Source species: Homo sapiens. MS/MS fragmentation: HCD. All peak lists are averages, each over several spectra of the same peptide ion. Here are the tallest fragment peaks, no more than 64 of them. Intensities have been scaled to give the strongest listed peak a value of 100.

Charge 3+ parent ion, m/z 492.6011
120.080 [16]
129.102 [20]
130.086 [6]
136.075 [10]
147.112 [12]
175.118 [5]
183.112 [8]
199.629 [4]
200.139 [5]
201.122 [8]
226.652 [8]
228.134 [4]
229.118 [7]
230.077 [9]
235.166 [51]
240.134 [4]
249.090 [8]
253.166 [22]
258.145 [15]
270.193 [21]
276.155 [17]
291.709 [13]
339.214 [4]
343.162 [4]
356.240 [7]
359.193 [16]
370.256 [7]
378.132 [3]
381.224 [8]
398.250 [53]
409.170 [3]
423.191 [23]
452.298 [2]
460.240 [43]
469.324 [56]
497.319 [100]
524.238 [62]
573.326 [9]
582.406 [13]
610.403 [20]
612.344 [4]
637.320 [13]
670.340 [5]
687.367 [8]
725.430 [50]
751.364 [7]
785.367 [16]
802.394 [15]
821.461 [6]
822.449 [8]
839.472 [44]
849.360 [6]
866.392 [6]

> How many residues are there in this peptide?
Residue count: 12.

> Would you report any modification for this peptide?
Yes. To be listed: oxidation on M10.

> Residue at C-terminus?
The residue is lysine (K).

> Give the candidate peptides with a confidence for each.
LRQVLDNLTM(ox)EK
Match probability: 99%
Alternatives: none

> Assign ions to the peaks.
y1-H2O at 129.10, y1-NH3 at 130.09, y1 at 147.11, b3^2+ at 199.63, int QV-CO at 200.14, int LD-CO at 201.12, int QV at 228.13, int LD at 229.12, int DN at 230.08, int TM(ox) at 249.09, b2-NH3 at 253.17, y2-H2O at 258.15, b2 at 270.19, y2 at 276.16, int LDN at 343.16, y3-CH4SO at 359.19, a3 at 370.26, int TM(ox)E at 378.13, b3-NH3 at 381.22, b3 at 398.25, y3 at 423.19, y4-CH4SO at 460.24, a4 at 469.32, b4 at 497.32, y4 at 524.24, y5-CH4SO at 573.33, a5 at 582.41, b5 at 610.40, y5 at 637.32, y6-CH4SO at 687.37, b6 at 725.43, y6 at 751.36, y7-CH4SO at 802.39, b7-H2O at 821.46, b7-NH3 at 822.45, b7 at 839.47, y7-NH3 at 849.36, y7 at 866.39

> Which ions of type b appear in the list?
b2, b3, b4, b5, b6 and b7.